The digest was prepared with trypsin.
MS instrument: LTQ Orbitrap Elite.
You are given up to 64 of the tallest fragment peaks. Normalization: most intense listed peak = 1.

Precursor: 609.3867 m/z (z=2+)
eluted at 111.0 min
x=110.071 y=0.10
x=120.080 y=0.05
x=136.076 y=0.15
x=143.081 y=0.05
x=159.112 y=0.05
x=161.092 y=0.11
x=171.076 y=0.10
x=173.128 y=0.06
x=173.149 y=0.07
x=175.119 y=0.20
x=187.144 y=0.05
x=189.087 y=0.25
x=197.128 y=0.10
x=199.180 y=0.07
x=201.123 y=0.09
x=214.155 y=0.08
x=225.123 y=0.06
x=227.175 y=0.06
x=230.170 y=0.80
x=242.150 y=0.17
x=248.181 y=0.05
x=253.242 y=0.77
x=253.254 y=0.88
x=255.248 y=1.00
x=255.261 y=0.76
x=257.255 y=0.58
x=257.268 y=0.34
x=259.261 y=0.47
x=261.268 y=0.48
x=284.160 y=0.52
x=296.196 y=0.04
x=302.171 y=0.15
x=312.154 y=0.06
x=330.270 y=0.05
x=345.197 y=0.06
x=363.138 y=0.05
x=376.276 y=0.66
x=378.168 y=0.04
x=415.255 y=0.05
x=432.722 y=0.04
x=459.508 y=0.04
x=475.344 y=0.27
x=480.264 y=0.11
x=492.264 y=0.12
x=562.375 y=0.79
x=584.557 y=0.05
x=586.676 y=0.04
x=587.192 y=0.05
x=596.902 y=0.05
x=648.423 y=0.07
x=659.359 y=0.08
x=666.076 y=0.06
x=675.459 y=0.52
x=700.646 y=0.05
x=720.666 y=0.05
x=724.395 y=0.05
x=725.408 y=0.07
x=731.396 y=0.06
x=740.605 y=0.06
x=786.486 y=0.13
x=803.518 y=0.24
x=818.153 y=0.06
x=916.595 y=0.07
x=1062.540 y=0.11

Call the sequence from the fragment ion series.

Converting the precursor at m/z 609.3867 (2+) to neutral mass gives 1216.759 Da.

y-ion ladder, read starting at the C-terminus, from H2O plus a proton (19.018):
y1 376.276: +357.258 = K(+229.16)
y2 475.344: +99.068 = V
y3 562.375: +87.031 = S
y4 675.459: +113.084 = L/I
y5 803.518: +128.059 = Q
y6 916.595: +113.077 = L/I
Step from the final y ion to the whole peptide (MH+): 301.17 = an unread stretch

Beginning at a proton (1.007), read the b ions from the N-terminus:
b2 189.087: +188.080 = a gap that could be G + M, or S + T
b3 302.171: +113.084 = L/I
b4 415.255: +113.084 = L/I

Result: {188.080}LLQLSVK[TMT6plex], incomplete where a mass is shown. Mass does not tell L from I, so L stands for either.

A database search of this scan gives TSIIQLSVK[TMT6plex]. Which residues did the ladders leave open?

TS weighs 188.080, for the gap of 188.080.
The whole peptide comes to 1216.759 Da, against 1216.759 measured.

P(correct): 0.99
Fragment matches: y1 376.276, y2 475.344, y3 562.375, y4 675.459, y5 803.518, y6 916.595, b2 189.087, b3 302.171, b4 415.255, y5-NH3 786.486, b2-H2O 171.076, b3-H2O 284.160, a2 161.092, intact tag 230.170